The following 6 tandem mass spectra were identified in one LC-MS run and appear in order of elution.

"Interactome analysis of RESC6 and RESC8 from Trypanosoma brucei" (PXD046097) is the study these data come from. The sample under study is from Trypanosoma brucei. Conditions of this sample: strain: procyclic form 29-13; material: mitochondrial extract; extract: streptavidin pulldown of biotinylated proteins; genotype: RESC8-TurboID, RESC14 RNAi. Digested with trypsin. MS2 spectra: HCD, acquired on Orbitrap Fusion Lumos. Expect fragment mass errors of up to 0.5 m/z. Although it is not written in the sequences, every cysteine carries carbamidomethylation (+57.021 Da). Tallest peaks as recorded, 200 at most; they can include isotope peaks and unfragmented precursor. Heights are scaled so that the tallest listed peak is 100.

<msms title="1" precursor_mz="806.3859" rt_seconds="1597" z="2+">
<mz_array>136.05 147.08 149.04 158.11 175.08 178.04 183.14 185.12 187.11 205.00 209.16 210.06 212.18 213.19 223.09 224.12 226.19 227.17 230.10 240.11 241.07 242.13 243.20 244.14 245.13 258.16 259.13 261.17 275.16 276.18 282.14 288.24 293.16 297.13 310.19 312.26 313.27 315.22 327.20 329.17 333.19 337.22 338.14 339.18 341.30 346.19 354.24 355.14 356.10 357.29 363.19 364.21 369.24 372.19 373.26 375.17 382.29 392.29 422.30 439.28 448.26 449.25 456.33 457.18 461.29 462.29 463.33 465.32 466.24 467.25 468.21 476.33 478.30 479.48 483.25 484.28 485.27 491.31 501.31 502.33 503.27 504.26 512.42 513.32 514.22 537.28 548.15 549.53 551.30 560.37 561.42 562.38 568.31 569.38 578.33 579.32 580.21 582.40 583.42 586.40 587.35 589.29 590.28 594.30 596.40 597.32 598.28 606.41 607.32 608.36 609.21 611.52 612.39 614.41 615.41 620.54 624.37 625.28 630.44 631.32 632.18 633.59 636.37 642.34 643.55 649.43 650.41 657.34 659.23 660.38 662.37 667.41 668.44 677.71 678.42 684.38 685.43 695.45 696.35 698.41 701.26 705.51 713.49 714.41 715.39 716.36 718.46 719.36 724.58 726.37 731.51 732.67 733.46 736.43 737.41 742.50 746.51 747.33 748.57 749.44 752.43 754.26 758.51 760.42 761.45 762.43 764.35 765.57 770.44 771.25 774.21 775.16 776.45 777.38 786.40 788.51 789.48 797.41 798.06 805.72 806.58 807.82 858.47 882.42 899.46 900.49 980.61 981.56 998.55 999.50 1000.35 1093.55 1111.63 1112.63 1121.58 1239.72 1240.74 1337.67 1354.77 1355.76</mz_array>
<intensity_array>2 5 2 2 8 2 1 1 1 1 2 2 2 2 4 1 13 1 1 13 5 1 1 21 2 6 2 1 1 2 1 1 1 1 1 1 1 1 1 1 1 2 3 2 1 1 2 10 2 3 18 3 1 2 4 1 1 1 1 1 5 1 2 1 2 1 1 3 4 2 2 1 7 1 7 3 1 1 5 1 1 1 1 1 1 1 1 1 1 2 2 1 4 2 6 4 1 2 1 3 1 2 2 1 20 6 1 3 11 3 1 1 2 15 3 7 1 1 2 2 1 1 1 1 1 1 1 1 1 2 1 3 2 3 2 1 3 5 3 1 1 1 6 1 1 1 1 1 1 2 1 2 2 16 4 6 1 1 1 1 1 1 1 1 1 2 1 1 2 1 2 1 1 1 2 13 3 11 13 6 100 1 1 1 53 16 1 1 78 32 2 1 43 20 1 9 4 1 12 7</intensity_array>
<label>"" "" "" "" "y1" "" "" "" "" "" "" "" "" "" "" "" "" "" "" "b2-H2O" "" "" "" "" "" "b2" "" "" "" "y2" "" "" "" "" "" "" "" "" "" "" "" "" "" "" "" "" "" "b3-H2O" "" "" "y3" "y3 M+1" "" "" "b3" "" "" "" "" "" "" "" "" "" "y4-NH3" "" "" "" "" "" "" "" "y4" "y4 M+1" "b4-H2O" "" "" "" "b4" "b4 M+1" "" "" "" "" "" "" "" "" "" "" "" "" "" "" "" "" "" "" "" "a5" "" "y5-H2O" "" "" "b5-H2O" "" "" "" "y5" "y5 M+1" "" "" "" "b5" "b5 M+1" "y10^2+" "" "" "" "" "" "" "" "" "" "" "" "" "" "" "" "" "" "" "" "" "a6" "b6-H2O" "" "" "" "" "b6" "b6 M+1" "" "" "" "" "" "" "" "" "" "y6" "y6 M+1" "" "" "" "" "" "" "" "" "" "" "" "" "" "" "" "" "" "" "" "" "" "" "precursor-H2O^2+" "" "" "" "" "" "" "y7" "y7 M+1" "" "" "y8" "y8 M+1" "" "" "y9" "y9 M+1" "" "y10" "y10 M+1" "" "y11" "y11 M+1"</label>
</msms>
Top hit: EQDKIVYEEDSTR (99%)
PTMs: none
Protein match: Uncharacterized protein (Tb04.1D20.520, Q57Y08)

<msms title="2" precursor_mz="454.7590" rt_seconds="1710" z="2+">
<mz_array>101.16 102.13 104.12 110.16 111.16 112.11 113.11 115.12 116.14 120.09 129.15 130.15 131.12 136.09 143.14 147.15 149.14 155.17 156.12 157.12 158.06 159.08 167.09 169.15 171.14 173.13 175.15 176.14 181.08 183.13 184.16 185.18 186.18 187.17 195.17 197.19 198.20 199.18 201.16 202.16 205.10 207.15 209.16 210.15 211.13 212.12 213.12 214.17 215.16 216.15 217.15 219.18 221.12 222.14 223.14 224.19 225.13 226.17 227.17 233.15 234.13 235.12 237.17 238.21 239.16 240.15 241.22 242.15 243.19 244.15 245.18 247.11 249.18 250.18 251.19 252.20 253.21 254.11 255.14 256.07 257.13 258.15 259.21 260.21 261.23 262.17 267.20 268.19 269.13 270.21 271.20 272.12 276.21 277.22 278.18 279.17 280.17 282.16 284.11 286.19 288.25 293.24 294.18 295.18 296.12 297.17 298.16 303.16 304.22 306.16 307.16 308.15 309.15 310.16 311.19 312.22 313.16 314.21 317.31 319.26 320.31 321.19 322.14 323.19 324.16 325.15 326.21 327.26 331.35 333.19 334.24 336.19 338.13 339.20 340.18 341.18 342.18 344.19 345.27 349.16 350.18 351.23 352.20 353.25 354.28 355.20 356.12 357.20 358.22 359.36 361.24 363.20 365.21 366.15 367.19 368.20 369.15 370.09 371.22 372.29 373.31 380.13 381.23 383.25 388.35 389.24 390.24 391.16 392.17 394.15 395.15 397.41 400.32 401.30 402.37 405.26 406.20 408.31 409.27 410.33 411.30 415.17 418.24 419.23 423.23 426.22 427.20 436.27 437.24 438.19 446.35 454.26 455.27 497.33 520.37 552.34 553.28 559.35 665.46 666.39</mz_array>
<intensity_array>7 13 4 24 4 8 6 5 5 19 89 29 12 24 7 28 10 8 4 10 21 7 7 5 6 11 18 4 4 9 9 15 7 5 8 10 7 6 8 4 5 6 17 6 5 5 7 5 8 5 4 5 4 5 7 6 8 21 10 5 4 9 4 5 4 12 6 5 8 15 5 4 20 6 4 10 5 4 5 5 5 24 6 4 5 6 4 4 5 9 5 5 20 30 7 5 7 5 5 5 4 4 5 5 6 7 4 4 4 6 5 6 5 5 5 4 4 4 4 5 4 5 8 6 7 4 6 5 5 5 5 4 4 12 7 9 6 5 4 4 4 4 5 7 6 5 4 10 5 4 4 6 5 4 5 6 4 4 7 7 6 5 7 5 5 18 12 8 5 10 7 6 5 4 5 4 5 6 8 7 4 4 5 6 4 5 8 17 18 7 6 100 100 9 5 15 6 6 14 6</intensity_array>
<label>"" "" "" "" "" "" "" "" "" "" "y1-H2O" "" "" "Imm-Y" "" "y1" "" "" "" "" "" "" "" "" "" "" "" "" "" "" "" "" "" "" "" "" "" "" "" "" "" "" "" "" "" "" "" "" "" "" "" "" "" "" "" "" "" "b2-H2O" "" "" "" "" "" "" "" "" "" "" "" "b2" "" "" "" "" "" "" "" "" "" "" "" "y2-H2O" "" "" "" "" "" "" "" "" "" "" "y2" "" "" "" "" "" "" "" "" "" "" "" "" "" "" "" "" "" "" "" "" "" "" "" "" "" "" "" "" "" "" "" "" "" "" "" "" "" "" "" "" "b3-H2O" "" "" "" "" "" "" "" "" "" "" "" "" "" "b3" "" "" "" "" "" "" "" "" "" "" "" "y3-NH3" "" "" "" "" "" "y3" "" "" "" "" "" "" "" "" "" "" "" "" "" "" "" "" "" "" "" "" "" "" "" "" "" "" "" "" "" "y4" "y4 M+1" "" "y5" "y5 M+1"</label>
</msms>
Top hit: DKLYLEK (99%)
PTMs: none

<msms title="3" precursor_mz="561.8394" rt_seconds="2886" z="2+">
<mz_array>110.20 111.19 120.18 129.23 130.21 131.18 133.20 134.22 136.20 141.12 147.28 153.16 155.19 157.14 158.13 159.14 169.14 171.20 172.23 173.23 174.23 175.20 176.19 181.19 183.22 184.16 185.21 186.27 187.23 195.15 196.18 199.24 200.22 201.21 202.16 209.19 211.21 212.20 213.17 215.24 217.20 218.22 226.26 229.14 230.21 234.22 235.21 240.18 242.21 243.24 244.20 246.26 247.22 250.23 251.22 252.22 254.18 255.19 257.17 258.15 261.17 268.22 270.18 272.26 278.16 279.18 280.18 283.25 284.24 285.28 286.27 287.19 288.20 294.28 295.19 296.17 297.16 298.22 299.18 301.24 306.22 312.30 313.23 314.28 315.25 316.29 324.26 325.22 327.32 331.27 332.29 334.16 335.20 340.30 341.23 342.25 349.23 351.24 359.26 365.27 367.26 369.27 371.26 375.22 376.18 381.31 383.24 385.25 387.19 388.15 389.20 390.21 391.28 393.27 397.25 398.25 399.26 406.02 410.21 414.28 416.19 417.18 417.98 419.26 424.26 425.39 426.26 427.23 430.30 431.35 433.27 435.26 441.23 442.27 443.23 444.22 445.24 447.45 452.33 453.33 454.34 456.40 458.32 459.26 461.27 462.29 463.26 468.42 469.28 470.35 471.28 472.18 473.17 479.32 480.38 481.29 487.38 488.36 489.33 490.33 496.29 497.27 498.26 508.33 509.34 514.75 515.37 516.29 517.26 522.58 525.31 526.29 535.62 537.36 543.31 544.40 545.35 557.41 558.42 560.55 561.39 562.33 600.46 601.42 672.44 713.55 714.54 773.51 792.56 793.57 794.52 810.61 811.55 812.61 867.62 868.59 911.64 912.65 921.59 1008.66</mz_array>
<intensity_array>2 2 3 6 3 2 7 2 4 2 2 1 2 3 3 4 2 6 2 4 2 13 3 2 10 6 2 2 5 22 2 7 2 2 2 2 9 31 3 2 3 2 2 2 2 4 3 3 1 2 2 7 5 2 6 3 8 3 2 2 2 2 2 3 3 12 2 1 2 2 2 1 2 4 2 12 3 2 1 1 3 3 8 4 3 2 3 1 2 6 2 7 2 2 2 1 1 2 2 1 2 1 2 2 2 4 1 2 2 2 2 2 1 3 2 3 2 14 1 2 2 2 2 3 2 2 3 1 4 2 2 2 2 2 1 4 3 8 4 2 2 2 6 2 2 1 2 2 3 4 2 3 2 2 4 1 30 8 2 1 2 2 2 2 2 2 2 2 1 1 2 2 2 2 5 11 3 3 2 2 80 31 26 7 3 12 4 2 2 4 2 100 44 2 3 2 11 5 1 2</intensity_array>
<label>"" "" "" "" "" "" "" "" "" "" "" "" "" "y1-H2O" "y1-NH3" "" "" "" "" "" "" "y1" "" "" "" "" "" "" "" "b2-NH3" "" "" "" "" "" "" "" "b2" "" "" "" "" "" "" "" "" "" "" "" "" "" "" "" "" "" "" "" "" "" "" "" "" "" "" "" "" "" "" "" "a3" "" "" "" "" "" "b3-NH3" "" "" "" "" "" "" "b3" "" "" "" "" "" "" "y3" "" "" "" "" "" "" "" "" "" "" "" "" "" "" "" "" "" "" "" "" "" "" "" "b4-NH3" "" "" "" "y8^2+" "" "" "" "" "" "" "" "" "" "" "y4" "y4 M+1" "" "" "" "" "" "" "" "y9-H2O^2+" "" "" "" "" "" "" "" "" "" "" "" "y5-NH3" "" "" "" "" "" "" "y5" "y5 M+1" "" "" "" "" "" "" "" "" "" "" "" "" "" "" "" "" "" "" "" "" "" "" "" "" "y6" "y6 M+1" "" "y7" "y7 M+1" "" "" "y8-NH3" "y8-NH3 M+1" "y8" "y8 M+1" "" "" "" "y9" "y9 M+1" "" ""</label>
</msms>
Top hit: NPTPLLGVGVR (99%)
PTMs: none
Protein match: Trans sialidase, putative (Tb05.29K2.440, Q57VW9)

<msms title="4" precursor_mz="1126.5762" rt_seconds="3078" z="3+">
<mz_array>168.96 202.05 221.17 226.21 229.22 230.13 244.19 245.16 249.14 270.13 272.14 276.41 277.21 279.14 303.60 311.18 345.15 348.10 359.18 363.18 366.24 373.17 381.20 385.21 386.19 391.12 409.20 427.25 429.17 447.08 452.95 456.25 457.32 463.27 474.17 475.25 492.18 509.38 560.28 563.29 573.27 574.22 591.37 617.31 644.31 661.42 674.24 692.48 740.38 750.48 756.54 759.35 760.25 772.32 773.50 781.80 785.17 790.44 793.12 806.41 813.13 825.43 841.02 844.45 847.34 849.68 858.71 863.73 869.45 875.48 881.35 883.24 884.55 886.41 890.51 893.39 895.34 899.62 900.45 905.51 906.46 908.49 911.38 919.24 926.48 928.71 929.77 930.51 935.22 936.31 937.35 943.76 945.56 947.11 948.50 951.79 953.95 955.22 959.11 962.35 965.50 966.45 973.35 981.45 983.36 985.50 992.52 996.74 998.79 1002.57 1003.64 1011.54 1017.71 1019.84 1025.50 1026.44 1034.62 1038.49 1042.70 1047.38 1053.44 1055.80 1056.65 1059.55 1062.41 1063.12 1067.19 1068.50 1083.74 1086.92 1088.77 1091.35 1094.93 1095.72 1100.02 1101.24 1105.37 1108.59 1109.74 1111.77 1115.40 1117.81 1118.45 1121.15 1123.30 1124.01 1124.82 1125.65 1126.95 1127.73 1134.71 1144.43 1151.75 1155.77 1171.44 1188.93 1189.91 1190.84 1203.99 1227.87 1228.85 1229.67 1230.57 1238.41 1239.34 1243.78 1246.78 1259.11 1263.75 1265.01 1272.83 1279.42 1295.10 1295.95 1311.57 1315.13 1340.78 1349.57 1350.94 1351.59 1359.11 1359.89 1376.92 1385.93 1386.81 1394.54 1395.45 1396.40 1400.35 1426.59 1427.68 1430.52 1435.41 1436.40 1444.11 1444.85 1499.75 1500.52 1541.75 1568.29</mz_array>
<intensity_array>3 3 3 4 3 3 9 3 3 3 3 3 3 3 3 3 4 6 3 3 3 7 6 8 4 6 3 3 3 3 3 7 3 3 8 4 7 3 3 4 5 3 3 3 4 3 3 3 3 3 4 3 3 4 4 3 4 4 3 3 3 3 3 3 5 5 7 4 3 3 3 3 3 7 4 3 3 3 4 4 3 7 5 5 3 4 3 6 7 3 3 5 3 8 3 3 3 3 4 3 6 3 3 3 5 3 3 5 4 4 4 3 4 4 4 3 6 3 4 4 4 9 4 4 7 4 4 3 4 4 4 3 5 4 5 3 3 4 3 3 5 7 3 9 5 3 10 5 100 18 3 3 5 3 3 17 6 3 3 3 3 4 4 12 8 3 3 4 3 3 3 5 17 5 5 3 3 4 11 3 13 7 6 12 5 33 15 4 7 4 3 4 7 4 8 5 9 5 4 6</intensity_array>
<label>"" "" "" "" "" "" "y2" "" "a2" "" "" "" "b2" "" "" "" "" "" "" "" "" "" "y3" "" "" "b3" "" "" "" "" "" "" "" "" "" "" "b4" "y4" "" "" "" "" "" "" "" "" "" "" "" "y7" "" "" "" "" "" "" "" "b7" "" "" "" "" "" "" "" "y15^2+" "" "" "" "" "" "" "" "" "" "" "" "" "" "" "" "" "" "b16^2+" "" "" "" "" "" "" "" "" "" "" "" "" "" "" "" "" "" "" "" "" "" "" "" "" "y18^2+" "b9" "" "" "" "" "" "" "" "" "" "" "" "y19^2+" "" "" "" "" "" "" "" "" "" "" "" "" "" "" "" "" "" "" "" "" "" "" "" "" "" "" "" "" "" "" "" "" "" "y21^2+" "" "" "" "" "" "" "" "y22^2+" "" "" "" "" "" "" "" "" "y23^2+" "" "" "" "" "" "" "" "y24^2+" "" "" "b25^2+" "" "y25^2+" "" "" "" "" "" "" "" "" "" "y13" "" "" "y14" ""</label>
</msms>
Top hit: EFNTVAQLVEHNNALRPTYEETAAAVQHPK (99%)
PTMs: none
Protein match: Uncharacterized protein (Tb10.61.0540, Q387T8)

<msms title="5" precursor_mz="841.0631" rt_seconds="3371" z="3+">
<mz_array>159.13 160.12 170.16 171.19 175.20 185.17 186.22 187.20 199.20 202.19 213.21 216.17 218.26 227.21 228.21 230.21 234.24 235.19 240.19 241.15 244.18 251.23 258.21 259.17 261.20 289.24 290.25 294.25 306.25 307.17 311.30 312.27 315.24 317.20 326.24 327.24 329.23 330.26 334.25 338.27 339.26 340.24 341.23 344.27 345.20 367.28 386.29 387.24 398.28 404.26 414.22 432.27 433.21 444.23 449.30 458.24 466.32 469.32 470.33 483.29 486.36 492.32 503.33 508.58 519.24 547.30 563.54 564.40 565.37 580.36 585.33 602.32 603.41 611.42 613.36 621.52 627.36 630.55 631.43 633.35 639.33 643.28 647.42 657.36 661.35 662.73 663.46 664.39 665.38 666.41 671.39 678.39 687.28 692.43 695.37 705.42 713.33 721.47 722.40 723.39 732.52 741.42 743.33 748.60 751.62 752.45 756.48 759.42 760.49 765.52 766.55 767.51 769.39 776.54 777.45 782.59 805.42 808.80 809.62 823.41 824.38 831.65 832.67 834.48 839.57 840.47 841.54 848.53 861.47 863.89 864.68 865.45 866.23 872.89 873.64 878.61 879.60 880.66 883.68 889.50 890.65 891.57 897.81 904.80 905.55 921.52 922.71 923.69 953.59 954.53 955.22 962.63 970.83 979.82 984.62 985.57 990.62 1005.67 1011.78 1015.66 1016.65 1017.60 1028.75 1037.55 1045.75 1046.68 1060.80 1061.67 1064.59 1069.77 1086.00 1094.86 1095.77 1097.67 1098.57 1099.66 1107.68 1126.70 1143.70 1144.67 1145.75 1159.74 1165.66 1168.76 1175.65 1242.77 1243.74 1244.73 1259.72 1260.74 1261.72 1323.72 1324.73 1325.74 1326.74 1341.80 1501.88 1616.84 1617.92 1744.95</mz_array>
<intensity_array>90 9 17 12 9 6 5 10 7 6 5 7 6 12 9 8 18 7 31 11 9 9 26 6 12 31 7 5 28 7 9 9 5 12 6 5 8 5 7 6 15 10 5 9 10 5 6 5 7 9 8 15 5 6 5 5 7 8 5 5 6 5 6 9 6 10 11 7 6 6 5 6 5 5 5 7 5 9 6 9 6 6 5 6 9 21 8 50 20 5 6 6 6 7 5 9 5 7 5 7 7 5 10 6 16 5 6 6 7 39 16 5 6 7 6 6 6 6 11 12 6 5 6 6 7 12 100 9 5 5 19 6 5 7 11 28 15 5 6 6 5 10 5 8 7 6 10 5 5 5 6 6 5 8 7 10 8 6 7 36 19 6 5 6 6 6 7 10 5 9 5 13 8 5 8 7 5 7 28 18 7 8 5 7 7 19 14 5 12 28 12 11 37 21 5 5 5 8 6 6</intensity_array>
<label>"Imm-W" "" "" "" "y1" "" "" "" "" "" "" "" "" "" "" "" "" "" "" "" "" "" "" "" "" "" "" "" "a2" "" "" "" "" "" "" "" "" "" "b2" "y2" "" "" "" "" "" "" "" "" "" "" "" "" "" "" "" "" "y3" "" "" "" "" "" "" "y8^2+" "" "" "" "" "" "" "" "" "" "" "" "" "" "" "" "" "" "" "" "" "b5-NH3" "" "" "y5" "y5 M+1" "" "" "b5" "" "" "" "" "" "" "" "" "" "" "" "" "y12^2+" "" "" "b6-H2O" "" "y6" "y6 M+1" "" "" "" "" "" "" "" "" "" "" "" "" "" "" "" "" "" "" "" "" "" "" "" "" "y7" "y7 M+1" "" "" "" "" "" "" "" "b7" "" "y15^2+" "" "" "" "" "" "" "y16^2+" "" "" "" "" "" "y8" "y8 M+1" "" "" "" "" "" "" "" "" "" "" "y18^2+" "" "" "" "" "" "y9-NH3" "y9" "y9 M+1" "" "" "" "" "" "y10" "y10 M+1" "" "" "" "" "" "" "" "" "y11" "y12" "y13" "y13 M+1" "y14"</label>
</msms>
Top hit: WFDDNVQDCVVQHLTPTQYR (99%)
PTMs: only the fixed ones
Protein match: Dynein heavy chain, putative (Tb03.27F10.490, Q57WX6)

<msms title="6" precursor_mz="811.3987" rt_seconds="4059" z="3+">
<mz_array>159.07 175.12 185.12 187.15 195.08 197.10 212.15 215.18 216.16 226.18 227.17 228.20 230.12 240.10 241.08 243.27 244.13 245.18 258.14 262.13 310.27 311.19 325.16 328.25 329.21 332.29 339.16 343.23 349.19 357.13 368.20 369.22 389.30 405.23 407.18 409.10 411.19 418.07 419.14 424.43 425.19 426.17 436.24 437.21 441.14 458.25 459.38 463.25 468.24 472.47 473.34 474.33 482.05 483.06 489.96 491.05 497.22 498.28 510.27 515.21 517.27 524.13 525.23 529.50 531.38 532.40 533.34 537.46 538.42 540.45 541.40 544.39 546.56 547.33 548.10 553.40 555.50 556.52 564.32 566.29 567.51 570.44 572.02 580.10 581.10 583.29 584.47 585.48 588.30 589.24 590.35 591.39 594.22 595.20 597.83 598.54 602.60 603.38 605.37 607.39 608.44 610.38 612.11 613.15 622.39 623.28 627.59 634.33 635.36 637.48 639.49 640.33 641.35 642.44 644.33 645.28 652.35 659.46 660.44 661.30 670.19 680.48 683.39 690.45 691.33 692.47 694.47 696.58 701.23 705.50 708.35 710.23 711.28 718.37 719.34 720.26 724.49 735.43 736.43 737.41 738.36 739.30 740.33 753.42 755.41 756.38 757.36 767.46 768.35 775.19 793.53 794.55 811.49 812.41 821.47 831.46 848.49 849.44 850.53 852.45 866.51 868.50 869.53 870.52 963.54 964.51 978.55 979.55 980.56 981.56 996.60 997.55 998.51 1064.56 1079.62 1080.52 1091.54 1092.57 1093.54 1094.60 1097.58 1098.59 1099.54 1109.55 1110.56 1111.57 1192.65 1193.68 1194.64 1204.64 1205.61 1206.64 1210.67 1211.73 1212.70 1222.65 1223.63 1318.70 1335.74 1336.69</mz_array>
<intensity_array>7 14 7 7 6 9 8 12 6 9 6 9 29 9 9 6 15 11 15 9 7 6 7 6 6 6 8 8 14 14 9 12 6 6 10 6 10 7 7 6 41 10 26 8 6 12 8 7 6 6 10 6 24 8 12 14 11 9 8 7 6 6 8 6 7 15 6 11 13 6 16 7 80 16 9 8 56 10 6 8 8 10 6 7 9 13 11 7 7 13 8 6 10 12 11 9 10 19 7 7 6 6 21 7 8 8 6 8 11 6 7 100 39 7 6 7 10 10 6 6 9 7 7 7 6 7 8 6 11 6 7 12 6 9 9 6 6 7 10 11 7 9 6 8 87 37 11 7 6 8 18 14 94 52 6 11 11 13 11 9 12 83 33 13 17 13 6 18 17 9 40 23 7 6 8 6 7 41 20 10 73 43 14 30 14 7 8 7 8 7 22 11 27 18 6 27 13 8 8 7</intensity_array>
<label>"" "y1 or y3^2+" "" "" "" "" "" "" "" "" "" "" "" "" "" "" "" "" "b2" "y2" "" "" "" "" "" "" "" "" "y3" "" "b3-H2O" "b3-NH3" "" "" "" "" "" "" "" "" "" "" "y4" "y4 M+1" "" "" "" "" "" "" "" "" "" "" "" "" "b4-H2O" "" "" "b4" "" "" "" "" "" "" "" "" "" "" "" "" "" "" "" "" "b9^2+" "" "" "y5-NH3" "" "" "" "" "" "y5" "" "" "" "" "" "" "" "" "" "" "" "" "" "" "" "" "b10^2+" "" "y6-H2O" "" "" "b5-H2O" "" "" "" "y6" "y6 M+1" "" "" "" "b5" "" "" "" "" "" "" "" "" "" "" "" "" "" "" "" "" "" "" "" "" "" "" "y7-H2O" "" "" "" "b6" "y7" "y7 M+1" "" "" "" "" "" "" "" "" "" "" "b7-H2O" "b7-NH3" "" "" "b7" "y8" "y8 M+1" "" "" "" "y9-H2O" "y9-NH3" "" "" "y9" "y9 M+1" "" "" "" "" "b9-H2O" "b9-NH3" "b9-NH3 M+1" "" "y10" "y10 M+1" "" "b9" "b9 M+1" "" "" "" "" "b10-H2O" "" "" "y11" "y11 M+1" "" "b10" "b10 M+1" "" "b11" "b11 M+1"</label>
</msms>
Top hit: QEQEHTLNELLTQLDGFSSSR (99%)
PTMs: none
Protein match: ATP-dependent zinc metallopeptidase, putative (Tb04.1D20.320, Q57Y25)